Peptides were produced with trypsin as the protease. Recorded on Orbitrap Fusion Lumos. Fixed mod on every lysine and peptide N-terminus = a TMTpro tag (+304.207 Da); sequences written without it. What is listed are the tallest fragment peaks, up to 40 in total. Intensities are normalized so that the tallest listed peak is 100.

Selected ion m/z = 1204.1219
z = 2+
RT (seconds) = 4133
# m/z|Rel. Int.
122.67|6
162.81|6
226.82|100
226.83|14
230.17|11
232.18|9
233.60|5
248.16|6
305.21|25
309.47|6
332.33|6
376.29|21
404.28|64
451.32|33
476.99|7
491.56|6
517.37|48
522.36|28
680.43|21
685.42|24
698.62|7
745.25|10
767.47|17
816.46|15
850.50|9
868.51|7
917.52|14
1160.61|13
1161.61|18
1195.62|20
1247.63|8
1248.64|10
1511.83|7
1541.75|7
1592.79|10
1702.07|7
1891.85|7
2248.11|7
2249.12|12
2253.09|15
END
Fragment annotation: 451.32 = y1 +K | 522.36 = y2 +A | 685.42 = y3 +Y | 816.46 = y4 +M | 917.52 = y5 +T | 404.28 = b1 +V | 517.37 = b2 +I | 680.43 = b3 +Y | 767.47 = b4 +S | 868.51 = b5 +T | 1160.61 = b7 +YE | 1247.63 = b8 +S | 850.50 = b5-H2O | 376.29 = a1 | 1195.62 = precursor-NH3++ | 305.21 = cleaved tag | 1161.61 = b7 iso1 | 1248.64 = b8 iso1
Top candidate: VIYSTYESNETMYAK - 0.99
Formula: C96[13C]14H169N19[15N]4O34S; Error: +0.8 ppm; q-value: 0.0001; Residues the ladder does not order: Y6-E7, N9-E10